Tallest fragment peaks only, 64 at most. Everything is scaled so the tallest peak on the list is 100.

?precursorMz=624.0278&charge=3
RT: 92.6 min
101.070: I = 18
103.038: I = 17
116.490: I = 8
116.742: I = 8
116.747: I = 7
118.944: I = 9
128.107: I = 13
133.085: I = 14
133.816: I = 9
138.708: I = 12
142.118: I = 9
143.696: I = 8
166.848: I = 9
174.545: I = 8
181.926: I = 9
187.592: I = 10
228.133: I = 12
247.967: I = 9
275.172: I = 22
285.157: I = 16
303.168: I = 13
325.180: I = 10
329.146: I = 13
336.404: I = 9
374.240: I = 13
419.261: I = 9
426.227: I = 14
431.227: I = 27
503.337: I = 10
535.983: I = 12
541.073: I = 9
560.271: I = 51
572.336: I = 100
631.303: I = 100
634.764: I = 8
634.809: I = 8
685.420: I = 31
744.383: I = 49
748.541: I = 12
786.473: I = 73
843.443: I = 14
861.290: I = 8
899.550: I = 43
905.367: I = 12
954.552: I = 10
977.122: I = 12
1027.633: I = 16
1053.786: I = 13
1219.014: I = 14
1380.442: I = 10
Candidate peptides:
#1 (ac)-IFQEALVQITLPTVQK (99%)
Share of listed intensity explained: 66%; Bond coverage: 12 of 15; Source protein: Protein Niban 1 (NIBAN1, Q9BZQ8); Residues: 495-510; Organism: Homo sapiens; Observed mass: 1869.062 Da
Fragment annotation:
mz,ion
275.17,y2
374.24,y3
572.34,y5
685.42,y6
786.47,y7
899.55,y8
1027.63,y9
303.17,b2
431.23,b3
560.27,b4
631.30,b5
744.38,b6
843.44,b7
285.16,b2-H2O
128.11,a1
228.13,internal-VQ
329.15,internal-QEA
101.07,immonium Q

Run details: Sampled organism(s): Homo sapiens. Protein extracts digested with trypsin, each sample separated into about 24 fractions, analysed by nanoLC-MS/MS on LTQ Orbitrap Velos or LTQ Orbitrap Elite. Peptides were generated by digestion with trypsin. These are HCD spectra.